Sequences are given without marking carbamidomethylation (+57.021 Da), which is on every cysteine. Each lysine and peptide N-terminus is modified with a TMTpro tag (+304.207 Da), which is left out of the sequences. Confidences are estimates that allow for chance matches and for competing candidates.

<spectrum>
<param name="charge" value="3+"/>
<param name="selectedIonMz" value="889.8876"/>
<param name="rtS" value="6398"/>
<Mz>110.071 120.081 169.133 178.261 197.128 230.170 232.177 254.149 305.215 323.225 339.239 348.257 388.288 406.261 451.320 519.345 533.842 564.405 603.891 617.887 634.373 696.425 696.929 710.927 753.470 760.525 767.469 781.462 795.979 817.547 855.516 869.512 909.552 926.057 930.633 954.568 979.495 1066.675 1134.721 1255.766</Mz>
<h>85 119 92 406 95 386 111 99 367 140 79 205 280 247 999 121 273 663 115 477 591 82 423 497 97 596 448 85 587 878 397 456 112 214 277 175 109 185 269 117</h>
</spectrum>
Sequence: TIDKPAWLGFLGPVIK
Certainty: confident, 99%
Formula: C110[13C]21H210N22[15N]6O29
Monoisotopic mass: 2666.6345 Da
Precursor error: +2.4 ppm
Bonds covered: 13 of 15
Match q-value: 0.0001
Protein match: Ceruloplasmin (Cp, Q61147)
Position in protein: 83-98
Organism: Mus musculus
Order not fixed by the main ion series: P5-A6, P13-V14
Peak annotations: 120.081 imm(F), 169.133 internal PV-CO, 197.128 internal PV, 254.149 internal GPV, 305.215 whole tag, 406.261 b1, 451.320 y1, 519.345 b2, 533.842 b4 2+, 564.405 y2, 617.887 b6 2+, 634.373 b3, 710.927 b7 2+, 760.525 y4, 767.469 b8 2+, 795.979 b9 2+, 817.547 y5, 869.512 b10 2+, 926.057 b11 2+, 930.633 y6, 954.568 b12 2+, 1066.675 b4, 1134.721 y8

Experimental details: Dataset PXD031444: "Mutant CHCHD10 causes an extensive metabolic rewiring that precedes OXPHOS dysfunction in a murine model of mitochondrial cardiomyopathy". Biological source: Mus musculus. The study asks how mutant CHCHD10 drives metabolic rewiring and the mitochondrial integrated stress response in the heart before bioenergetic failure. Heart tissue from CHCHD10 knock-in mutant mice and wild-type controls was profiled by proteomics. The digestion used trypsin. Instrument used: Orbitrap Fusion Lumos. Fragmentation used: HCD.